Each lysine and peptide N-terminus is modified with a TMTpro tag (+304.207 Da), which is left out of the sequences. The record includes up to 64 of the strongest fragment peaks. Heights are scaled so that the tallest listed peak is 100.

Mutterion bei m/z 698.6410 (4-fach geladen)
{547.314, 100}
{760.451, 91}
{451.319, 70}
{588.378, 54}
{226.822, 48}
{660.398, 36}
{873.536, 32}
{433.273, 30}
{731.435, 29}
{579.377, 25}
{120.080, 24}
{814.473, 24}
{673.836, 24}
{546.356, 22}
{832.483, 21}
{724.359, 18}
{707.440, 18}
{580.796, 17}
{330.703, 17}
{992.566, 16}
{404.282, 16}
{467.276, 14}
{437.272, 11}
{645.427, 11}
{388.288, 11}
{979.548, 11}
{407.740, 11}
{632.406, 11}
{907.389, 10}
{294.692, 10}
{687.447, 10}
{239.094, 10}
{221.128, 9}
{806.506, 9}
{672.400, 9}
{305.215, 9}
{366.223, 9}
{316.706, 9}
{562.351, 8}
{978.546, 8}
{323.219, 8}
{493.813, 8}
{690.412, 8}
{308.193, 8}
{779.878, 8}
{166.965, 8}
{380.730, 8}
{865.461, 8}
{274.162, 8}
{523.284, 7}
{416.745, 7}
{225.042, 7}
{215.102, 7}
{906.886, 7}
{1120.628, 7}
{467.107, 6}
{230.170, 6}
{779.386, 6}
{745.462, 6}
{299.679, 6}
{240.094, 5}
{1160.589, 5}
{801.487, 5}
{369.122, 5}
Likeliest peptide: AGLVDILGASGAENVQGEVQQK - 99%
Molecular formula: C108[13C]14H205N29[15N]4O40; Calculated monoisotopic mass: 2790.5373 Da; Precursor mass error: -0.8 ppm; Intensity explained: 33%; Cleavages seen: 11 of 21; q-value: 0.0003; Order not shown by the fragments: A1-G2, L7-V15, G17-E18
Peaks accounted for:
451.32 y1
579.38 y2
707.44 y3
806.51 y4
992.57 y6
1120.63 y7
433.27 b2
546.36 b3
645.43 b4
760.45 b5
873.54 b6
562.35 y2-NH3
690.41 y3-NH3
305.22 intact tag

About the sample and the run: Enzyme used for proteolysis: trypsin. Instrument | Orbitrap Fusion Lumos.